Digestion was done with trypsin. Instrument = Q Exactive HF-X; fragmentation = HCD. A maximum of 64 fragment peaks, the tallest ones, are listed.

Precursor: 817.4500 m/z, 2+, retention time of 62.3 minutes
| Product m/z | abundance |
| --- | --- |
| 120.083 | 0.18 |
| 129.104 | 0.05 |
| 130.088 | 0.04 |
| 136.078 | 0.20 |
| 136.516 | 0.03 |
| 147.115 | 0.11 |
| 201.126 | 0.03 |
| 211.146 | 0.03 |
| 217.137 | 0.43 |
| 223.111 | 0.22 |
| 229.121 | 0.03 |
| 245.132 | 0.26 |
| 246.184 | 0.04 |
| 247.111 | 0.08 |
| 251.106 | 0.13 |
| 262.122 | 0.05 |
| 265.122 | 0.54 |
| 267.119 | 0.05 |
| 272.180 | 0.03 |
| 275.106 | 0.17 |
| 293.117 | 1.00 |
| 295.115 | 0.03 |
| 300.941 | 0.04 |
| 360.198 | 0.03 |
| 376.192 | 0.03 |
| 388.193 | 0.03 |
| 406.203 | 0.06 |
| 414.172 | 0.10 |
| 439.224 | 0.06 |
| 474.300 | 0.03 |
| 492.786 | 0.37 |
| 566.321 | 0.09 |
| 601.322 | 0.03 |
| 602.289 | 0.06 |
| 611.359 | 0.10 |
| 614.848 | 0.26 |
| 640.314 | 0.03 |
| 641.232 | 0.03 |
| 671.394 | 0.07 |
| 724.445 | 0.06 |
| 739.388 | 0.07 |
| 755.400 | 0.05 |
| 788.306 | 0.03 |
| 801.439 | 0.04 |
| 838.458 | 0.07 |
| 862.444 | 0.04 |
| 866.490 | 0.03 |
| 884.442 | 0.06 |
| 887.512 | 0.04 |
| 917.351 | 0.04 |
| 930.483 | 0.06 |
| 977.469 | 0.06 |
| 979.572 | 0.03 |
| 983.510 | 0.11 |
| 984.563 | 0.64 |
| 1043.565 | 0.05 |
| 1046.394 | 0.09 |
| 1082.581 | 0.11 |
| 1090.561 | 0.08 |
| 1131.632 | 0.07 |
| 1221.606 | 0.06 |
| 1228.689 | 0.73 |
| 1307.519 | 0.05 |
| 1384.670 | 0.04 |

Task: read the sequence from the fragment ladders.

The precursor is at m/z 817.4500, its charge is 2+, and its neutral mass is 1632.885 Da.

y ions read from the C-terminal end; the starting point is water plus a proton (19.018):
y1 147.115: +128.097 = K
y2 246.184: +99.069 = V
y4 474.300: +228.116 = a gap, perhaps D + L/I, or E + V
y5 611.359: +137.059 = H
y6 724.445: +113.086 = L/I
y7 887.512: +163.067 = Y
y8 984.563: +97.051 = P
y9 1131.632: +147.069 = F
y10 1228.689: +97.057 = P
Whole peptide (MH+) minus the last y ion: 405.20 = an unread stretch

b ladder, read from the N-terminal end, beginning with a proton (1.007):
b2 293.117: +292.110 = a gap, perhaps E + Y
b3 406.203: +113.086 = L/I

Sequence with mass gaps: [292.110]LPFPYLH[228.116]VK. Mass does not tell L from I, so L stands for either.

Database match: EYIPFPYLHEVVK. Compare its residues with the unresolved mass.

EY weighs 292.106, for the gap of 292.110.
EV weighs 228.111, for the gap of 228.116.
The whole peptide comes to 1632.855 Da, against 1632.885 measured.

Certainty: 0.99
Peak identities: 147.12 is y1, 246.18 is y2, 474.30 is y4, 611.36 is y5, 724.45 is y6, 887.51 is y7, 984.56 is y8, 492.79 is y8++, 1131.63 is y9, 566.32 is y9++, 1228.69 is y10, 614.85 is y10++, 671.39 is y11++, 293.12 is b2, 406.20 is b3, 129.10 is y1-H2O, 130.09 is y1-NH3, 275.11 is b2-H2O, 388.19 is b3-H2O, 265.12 is a2, 201.13 is int. EV-CO, 211.15 is int. IP, 217.14 is int. PF-CO, 229.12 is int. EV, 245.13 is int. PF, 640.31 is int. PYLHE, 739.39 is int. PYLHEV, 755.40 is int. PFPYLH, 120.08 is imm F, 136.08 is imm Y